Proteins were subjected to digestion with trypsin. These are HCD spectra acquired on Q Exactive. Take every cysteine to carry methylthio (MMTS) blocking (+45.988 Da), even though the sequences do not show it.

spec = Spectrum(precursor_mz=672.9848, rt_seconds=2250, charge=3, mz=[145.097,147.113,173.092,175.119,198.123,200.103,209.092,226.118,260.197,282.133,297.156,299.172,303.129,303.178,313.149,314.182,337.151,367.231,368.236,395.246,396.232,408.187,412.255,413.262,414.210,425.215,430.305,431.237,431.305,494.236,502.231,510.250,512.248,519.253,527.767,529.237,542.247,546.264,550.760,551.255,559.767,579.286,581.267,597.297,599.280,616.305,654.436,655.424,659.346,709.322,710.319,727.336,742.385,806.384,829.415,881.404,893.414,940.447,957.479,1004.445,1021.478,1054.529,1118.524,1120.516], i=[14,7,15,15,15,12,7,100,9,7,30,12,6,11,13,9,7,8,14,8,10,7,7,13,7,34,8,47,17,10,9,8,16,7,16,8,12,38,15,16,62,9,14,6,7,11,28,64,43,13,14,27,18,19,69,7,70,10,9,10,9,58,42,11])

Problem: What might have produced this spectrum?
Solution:
1) ATPQAQSSQPQSM(+15.99)LDQQR (confidence 99%)

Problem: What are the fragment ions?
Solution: {"a2+": 145.097, "b2+": 173.092, "y1+": 175.119, "PQA internal": 297.156, "QSS internal": 303.129, "y2+": 303.178, "SQP internal": 313.149, "y3-NH3+": 414.210, "PQAQ internal": 425.215, "y3+": 431.237, "y8-H2O++": 502.231, "PQAQS internal": 512.248, "y9-CH4SO++": 527.767, "y4-NH3+": 529.237, "y4+": 546.264, "y9-H2O++": 550.760, "y9-NH3++": 551.255, "y9++": 559.767, "b6-H2O+": 579.286, "b6+": 597.297, "PQAQSS internal": 599.280, "y5+": 659.346, "y6-CH4SO+": 742.385, "y6+": 806.384, "y7-CH4SO+": 829.415, "b9-H2O+": 881.404, "y7+": 893.414, "y8-CH4SO+": 957.479, "y8-NH3+": 1004.445, "y8+": 1021.478, "y9-CH4SO+": 1054.529, "y9+": 1118.524}

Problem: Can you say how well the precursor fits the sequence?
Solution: m/z calculated: 672.9850. Resulting error: -0.2 ppm.

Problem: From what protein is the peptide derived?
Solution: Bromodomain-containing protein 4 (BRD4, O60885), residues 1308 to 1325.

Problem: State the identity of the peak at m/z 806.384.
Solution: m/z 806.384 is labelled y6+, which refers to the last 6 residues (MLDQQR), charge 1+.

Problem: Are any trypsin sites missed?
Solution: No missed sites.